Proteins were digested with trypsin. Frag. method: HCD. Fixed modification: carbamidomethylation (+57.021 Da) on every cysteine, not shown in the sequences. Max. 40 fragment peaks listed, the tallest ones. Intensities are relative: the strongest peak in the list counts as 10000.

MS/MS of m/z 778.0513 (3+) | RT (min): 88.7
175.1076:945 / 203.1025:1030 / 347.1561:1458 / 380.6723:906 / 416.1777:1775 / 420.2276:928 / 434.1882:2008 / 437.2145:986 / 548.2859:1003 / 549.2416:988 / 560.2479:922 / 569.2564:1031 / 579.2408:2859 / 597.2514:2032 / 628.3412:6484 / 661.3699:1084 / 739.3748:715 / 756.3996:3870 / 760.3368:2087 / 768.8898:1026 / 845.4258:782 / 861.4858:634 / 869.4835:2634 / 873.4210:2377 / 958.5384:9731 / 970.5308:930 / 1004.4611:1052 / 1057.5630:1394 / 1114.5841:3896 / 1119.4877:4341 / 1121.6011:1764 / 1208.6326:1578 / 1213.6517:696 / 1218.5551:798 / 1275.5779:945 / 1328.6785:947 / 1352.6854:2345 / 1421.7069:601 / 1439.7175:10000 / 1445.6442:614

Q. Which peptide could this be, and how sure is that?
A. YRDNPNIMDVGSTIQPNLER, probability 99%

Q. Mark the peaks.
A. 380.6723 is b6²⁺, 437.2145 is b7²⁺, 549.2416 is b4, 560.2479 is b9²⁺, 628.3412 is y5, 739.3748 is y6-NH3, 756.3996 is y6, 760.3368 is b6, 845.4258 is a7, 869.4835 is y7, 873.4210 is b7, 970.5308 is y8, 1004.4611 is b8, 1057.5630 is y9, 1114.5841 is y10, 1119.4877 is b9, 1213.6517 is y11, 1218.5551 is b10, 1275.5779 is b11, 1328.6785 is y12, 1445.6442 is b13-H2O

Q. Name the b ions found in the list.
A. b4, b6, b7, b8, b9, b10 and b11.